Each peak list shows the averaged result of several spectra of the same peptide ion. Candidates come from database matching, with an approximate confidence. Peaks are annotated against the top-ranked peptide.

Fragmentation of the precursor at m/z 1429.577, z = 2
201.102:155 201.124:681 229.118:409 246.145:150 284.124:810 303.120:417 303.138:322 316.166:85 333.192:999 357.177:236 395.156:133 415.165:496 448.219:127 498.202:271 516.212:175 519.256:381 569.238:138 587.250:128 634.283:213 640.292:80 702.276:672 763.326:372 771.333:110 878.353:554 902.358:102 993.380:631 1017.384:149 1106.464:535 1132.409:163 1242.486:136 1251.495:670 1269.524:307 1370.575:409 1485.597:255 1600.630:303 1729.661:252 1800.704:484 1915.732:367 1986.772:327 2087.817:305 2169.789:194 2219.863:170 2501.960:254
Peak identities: 333.19 y2, 448.22 y3, 519.26 y4, 634.28 y5, 763.33 y6, 878.35 y7, 993.38 y8, 1106.46 y9, 1269.52 y10, 1370.58 y11, 1485.60 y12, 1600.63 y13, 1729.66 y14, 1800.70 y15, 1915.73 y16, 1986.77 y17, 2087.82 y18, 2501.96 y22, 1251.50 y22^2+, 229.12 b2, 357.18 b3, 640.29 b6, 771.33 b7, 316.17 y2-NH3, 1242.49 y22-H2O^2+, 201.12 a2, 284.12 internal PGE, 415.17 internal PGEM, 516.21 internal PGEMT, 587.25 internal PGEMTA
Best candidate: DLQPGEMTADAEDDTYLDDEDADWK
Assignment confidence: 0.99
Other candidates: none found
Calculated monoisotopic mass: 2857.1396 Da | Order not fixed by the main ion series: D1-L2, P4-E6, W24-K25

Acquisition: Organism: Escherichia coli. Precursor fragmentation: HCD.